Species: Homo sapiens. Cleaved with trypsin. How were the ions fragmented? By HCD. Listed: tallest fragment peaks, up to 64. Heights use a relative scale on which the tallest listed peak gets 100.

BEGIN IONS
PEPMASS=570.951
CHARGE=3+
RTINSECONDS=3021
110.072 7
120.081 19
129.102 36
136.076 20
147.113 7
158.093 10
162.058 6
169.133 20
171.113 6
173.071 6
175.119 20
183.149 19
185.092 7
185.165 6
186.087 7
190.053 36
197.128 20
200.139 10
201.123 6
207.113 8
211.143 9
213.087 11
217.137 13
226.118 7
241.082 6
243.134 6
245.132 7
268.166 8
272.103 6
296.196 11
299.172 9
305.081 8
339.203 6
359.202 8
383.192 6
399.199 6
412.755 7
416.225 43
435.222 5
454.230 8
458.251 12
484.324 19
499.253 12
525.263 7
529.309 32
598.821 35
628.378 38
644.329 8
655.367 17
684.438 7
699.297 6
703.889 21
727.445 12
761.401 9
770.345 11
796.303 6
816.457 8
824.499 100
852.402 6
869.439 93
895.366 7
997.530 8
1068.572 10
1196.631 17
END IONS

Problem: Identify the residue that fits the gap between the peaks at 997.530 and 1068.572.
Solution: The peaks are 71.042 apart, matching alanine (A) with residue mass 71.037.

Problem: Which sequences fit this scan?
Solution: (ac)-M(ox)DPLGAAKPQWPWR
Estimated probability: 0.99
Lower-ranked matches: none in contention

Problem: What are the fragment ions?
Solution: 158.093 y1-NH3; 162.058 a1; 175.119 y1; 190.053 b1; 241.082 b2-CH4SO; 268.166 PLG internal; 305.081 b2; 339.203 PLGA internal; 383.192 DPLG internal; 435.222 y6²⁺; 458.251 y3; 525.263 b10-H2O²⁺; 598.821 y10²⁺; 644.329 y4; 655.367 y11²⁺; 703.889 y12²⁺; 761.401 y13²⁺; 869.439 y6; 997.530 y7; 1068.572 y8; 1196.631 y10

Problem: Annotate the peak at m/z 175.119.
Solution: m/z: 175.119 | Ion: y1 | Description: the last residue (R), charge 1+

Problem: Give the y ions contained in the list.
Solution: y1, y3, y4, y6, y7, y8, y10, y11, y12 and y13.

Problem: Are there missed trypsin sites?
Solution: No missed sites.